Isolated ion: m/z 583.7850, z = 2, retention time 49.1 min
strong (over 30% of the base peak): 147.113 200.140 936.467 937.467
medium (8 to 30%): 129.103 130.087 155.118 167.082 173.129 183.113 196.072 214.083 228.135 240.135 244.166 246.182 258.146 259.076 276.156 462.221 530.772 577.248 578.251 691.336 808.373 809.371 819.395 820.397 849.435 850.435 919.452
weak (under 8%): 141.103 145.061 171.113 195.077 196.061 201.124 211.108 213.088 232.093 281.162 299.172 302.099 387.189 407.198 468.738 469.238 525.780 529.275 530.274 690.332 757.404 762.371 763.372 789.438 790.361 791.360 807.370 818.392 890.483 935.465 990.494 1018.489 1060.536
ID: EM[Oxidation]TSEDLVVK (90%)
Formula: C48H83N11O20S | Theoretical neutral mass: 1165.5537 Da | Mass error: +1.5 ppm | Explained intensity: 13% | Bond coverage: 4 of 9 | Taxon: Fusobacterium nucleatum | Order taken from the database: E1-M2, S4-V8
Peak labels: 129.103 y1-H2O+, 130.087 y1-NH3+, 147.113 y1+, 213.088 b2-CH4SO+, 246.182 y2+, 259.076 b2-H2O+, 789.438 y7+, 890.483 y8+

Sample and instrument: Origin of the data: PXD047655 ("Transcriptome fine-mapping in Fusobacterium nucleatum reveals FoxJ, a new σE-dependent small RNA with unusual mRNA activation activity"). The sample is from Fusobacterium nucleatum subsp. nucleatum ATCC 23726. Sample details: strain: ATCC 23726; material: cells; genome: NZ_CP028109.1. Digestion enzyme: trypsin. MS instrument: Orbitrap Fusion | fragmentation: HCD.